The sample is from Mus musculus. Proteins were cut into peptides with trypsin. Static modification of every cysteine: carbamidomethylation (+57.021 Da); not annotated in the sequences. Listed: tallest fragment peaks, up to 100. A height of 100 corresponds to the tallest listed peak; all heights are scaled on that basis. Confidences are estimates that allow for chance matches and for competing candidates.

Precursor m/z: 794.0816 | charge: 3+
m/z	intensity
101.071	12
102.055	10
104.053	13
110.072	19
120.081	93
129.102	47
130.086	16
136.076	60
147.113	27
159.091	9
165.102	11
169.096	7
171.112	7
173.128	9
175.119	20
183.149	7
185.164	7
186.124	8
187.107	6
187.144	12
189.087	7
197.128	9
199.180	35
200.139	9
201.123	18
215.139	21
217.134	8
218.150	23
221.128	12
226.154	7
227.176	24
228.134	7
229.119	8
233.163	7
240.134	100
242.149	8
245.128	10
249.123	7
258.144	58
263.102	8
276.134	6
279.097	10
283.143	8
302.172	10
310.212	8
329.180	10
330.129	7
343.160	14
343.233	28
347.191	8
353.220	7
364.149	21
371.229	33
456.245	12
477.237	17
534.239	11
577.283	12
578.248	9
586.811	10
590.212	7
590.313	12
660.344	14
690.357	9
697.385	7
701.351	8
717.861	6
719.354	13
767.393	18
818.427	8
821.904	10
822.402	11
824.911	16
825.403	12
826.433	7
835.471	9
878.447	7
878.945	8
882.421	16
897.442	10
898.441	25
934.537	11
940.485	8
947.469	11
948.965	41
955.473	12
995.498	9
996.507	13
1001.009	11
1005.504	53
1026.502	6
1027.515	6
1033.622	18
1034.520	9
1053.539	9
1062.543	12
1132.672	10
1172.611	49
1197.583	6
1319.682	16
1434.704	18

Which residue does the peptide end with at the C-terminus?
That is lysine (K).

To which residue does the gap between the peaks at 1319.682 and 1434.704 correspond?
With a residue mass of 115.027, aspartate (D) matches the gap of 115.022.

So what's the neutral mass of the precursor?
Evaluating 3 × (m/z − 1.00728) gives 2379.223 Da.

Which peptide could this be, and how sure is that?
GSLIITFDVDFPKEQLTEEAK
Match confidence: almost certain

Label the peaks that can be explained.
240.134 -> b3-H2O | 120.081 -> immonium F | 258.144 -> b3 | 1005.504 -> y17^2 | 1172.611 -> y10 | 129.102 -> y1-H2O | 948.965 -> y16^2 | 199.180 -> internal-LI-CO | 371.229 -> b4 | 343.233 -> a4 | 147.113 -> y1 | 898.441 -> y15^2 | 227.176 -> internal-LI | 218.150 -> y2 | 364.149 -> internal-TFD | 215.139 -> internal-IT | 1434.704 -> y12 | 767.393 -> y13^2 | 201.123 -> y2-NH3 | 477.237 -> internal-ITFD | 1319.682 -> y11 | 824.911 -> y14^2 | 130.086 -> y1-NH3 | 660.344 -> y11^2 | 996.507 -> y17-H2O^2 | 221.128 -> internal-TF-CO | 577.283 -> y5 | 187.144 -> internal-IT-CO | 101.071 -> immonium Q | 947.469 -> y8 | 329.180 -> y3-H2O | 102.055 -> immonium E | 245.128 -> internal-FP | 586.811 -> y10^2 | 197.128 -> internal-IT-H2O | 200.139 -> y2-H2O | 1053.539 -> y18-NH3^2 | 818.427 -> y7 | 347.191 -> y3 | 217.134 -> internal-FP-CO | 263.102 -> internal-FD | 242.149 -> internal-QL | 226.154 -> internal-PK | 249.123 -> internal-TF | 353.220 -> b4-H2O | 330.129 -> internal-DVD | 697.385 -> internal-PKEQLT | 717.861 -> y12^2

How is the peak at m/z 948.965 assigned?
Identity of m/z 948.965: y16^2 - the last 16 residues (TFDVDFPKEQLTEEAK), charge 2+.

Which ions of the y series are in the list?
y1, y2, y3, y5, y7, y8, y10, y11, y12, y13, y14, y15, y16 and y17.

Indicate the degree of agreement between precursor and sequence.
The error is +0.8 ppm relative to the theoretical m/z of 794.0809.

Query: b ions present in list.
b3 and b4.